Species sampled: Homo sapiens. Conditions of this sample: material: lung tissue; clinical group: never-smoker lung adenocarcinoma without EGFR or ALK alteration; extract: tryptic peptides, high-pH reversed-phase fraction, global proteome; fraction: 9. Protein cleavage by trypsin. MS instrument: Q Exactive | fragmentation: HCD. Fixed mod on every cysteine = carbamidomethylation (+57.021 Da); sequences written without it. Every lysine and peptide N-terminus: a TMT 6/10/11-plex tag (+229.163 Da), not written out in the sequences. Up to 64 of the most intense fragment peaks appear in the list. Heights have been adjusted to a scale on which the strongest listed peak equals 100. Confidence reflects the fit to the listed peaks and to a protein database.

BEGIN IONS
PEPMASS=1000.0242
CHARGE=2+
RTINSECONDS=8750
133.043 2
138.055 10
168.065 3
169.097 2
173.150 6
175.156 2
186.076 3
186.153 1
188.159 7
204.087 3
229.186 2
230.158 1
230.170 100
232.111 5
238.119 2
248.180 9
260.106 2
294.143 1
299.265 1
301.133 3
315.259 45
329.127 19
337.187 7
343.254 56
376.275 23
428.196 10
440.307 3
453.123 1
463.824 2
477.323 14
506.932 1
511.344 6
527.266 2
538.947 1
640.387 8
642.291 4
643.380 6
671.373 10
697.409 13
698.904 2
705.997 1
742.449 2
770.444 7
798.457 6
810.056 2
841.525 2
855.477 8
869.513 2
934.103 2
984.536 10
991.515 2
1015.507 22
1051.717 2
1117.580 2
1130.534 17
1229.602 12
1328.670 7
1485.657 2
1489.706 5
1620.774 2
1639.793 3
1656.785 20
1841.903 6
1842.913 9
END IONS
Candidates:
#1 LPACVVDCGTGYTK, probability 0.99
PTMs: only the fixed ones
Formula: C81[13C]8H145N19[15N]2O26S2
Calculated mass: 1998.0320 Da
Precursor mass error: +0.9 ppm
Matched intensity: 81%
Protein: Actin-related protein 3 (ACTR3, P61158)
Residues: 5-18
Protein's organism: Homo sapiens
Stretches of unproven order: none
Explained peaks: 376.275 (y(1)+), 477.323 (y(2)+), 640.387 (y(3)+), 697.409 (y(4)+), 798.457 (y(5)+), 855.477 (y(6)+), 1015.507 (y(7)+), 1130.534 (y(8)+), 1229.602 (y(9)+), 1328.670 (y(10)+), 1656.785 (y(13)+), 343.254 (b(1)+), 440.307 (b(2)+), 511.344 (b(3)+), 671.373 (b(4)+), 770.444 (b(5)+), 869.513 (b(6)+), 984.536 (b(7)+), 315.259 (a(1)+), 643.380 (a(4)+), 742.449 (a(5)+), 991.515 (precursor-NH3++), 169.097 (int PA), 232.111 (int CV-CO), 260.106 (int CV), 329.127 (int PAC), 428.196 (int PACV), 527.266 (int PACVV), 642.291 (int PACVVD), 133.043 (C(cam) immonium), 230.170 (cleaved tag)